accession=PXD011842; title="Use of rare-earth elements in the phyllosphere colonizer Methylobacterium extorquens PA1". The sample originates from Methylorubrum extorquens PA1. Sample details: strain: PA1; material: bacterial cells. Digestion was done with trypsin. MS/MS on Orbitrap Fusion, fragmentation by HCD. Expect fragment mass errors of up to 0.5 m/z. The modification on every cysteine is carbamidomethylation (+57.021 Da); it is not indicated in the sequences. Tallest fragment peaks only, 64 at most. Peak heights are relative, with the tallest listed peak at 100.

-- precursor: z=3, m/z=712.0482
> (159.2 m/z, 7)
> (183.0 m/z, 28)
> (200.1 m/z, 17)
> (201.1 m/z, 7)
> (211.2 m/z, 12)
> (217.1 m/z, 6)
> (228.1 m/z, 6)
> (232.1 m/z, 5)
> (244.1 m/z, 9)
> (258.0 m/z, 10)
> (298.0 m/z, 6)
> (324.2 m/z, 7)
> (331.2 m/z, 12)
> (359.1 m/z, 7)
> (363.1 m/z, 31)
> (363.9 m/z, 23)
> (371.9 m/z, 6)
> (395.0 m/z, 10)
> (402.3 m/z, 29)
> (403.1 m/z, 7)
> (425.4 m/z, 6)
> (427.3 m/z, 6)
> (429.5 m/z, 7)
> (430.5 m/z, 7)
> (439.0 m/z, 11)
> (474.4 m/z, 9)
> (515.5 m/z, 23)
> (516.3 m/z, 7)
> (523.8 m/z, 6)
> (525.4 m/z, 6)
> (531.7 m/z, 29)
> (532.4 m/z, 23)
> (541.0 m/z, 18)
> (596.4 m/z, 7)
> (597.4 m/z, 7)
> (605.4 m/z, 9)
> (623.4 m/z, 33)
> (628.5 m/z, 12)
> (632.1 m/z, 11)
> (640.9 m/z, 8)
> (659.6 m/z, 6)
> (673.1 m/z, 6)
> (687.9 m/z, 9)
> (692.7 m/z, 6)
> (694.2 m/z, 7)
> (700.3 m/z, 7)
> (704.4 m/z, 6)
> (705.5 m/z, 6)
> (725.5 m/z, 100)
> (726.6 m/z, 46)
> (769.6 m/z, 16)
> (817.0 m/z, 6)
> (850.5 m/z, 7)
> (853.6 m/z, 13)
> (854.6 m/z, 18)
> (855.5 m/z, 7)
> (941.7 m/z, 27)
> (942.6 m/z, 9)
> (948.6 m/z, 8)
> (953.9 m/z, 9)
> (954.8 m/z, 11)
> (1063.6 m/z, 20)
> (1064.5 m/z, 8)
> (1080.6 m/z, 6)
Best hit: QVGSGGHVTAADLSEPLLAVGR (very high)
Monoisotopic mass: 2133.1178 Da | Error: +2.3 ppm | Bonds covered: 12 of 21 | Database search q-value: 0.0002 | Observed mass: 2133.123 Da
Assigned peaks:
> (159.2 m/z, 7) "?"
> (183.0 m/z, 28) "?"
> (200.1 m/z, 17) "a2"
> (201.1 m/z, 7) "?"
> (211.2 m/z, 12) "b2-NH3"
> (217.1 m/z, 6) "?"
> (228.1 m/z, 6) "b2"
> (232.1 m/z, 5) "y2"
> (244.1 m/z, 9) "?"
> (258.0 m/z, 10) "?"
> (298.0 m/z, 6) "?"
> (324.2 m/z, 7) "?"
> (331.2 m/z, 12) "y3"
> (359.1 m/z, 7) "?"
> (363.1 m/z, 31) "y7 2+"
> (363.9 m/z, 23) "?"
> (371.9 m/z, 6) "?"
> (395.0 m/z, 10) "?"
> (402.3 m/z, 29) "y4"
> (403.1 m/z, 7) "y4 13C"
> (425.4 m/z, 6) "?"
> (427.3 m/z, 6) "?"
> (429.5 m/z, 7) "?"
> (430.5 m/z, 7) "?"
> (439.0 m/z, 11) "?"
> (474.4 m/z, 9) "b11-H2O 2+"
> (515.5 m/z, 23) "y5"
> (516.3 m/z, 7) "y5 13C"
> (523.8 m/z, 6) "?"
> (525.4 m/z, 6) "?"
> (531.7 m/z, 29) "b12-H2O 2+"
> (532.4 m/z, 23) "?"
> (541.0 m/z, 18) "b12 2+"
> (596.4 m/z, 7) "?"
> (597.4 m/z, 7) "?"
> (605.4 m/z, 9) "b7-H2O"
> (623.4 m/z, 33) "b7"
> (628.5 m/z, 12) "y6"
> (632.1 m/z, 11) "b14-H2O 2+"
> (640.9 m/z, 8) "b14 2+"
> (659.6 m/z, 6) "?"
> (673.1 m/z, 6) "?"
> (687.9 m/z, 9) "?"
> (692.7 m/z, 6) "?"
> (694.2 m/z, 7) "?"
> (700.3 m/z, 7) "?"
> (704.4 m/z, 6) "b8-H2O"
> (705.5 m/z, 6) "?"
> (725.5 m/z, 100) "y7"
> (726.6 m/z, 46) "y7 13C"
> (769.6 m/z, 16) "?"
> (817.0 m/z, 6) "?"
> (850.5 m/z, 7) "?"
> (853.6 m/z, 13) "y17 2+"
> (854.6 m/z, 18) "y8"
> (855.5 m/z, 7) "y8 13C"
> (941.7 m/z, 27) "y9"
> (942.6 m/z, 9) "y9 13C"
> (948.6 m/z, 8) "?"
> (953.9 m/z, 9) "y20 2+"
> (954.8 m/z, 11) "?"
> (1063.6 m/z, 20) "?"
> (1064.5 m/z, 8) "?"
> (1080.6 m/z, 6) "b12"